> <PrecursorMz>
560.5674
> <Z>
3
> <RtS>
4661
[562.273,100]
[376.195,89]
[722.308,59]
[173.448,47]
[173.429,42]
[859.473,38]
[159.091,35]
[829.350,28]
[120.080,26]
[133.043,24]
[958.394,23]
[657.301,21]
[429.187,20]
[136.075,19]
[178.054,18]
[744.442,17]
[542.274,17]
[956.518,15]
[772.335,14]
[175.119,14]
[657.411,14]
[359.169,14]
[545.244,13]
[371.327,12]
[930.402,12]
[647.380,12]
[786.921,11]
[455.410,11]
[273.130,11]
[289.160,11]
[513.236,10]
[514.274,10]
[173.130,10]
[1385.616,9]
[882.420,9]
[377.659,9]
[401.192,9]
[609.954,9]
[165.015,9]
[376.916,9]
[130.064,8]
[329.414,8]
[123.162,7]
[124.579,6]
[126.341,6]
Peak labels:
175.119: y1 +R
289.160: y2 +N
376.195: y3 +S
562.273: y4 +W
722.308: y5 +C[+57.0215]
429.187: b4
542.274: b5 +L
657.301: b6 +D
772.335: b7 +D
829.350: b8 +G
958.394: b9 +E
359.169: y3-NH3
545.244: y4-NH3
273.130: y4-NH3++
377.659: b7-H2O++
401.192: a4
930.402: a9
120.080: immonium F
133.043: immonium C(cam)
159.091: immonium W
Candidate: GSFHLDDGEC[+57.0215]WSNR
Match probability: 99%
Runners-up: none close
Modifications: carbamidomethylation on C10
Molecular formula: C70H98N22O25S
Intensity explained: 60%
Bond coverage: 10 of 13
Protein match: Spermatogenesis-associated protein 6 (Spata6, Q3U6K5)
Position in protein: 436-449
Organism: Mus musculus
Measured neutral mass: 1678.680 Da
Order not fixed by the main ion series: G1-H4

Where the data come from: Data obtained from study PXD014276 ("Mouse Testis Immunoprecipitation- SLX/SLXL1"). Taxonomy: Mus musculus. The sample: material: testis lysate; treatment: SLX/SLXL1 antibody immunoprecipitation. The enzyme used for digestion was trypsin. Fragmentation technique: HCD.